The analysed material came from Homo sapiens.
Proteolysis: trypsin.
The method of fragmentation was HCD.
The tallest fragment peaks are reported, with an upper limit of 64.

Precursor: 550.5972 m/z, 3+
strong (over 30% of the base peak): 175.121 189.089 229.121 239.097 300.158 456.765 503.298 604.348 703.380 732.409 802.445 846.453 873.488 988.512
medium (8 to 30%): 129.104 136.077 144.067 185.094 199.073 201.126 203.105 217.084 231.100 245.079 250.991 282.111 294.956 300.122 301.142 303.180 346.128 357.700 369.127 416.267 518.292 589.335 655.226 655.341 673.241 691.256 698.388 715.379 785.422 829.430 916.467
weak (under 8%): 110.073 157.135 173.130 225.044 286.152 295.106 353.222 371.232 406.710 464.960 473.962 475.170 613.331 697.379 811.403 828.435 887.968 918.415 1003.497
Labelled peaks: 175.121 (y1 +R), 303.180 (y2 +Q), 416.267 (y3 +L), 503.298 (y4 +S), 604.348 (y5 +T), 732.409 (y6 +Q), 846.453 (y7 +N), 217.084 (b2 +DT), 286.152 (y2-NH3), 715.379 (y6-NH3), 357.700 (y6-H2O^2), 828.435 (y7-H2O), 829.430 (y7-NH3), 199.073 (b2-H2O), 300.122 (b3-H2O), 673.241 (b6-H2O), 189.089 (a2), 346.128 (int(TEN(deam))), 475.170 (int(TEN(deam)E))
Potential peptides:
* DTTEN(deam)ELNQTSLQR (confidence 99%)
Formula: C65H108N20O30
Calculated mass: 1648.7540 Da
Mass error: +9.5 ppm
Matched intensity: 40%
Backbone bonds with an ion: 8 of 13
From protein: Baculoviral IAP repeat-containing protein 8 (BIRC8, Q96P09)
Position in protein: 159-172
Species: Homo sapiens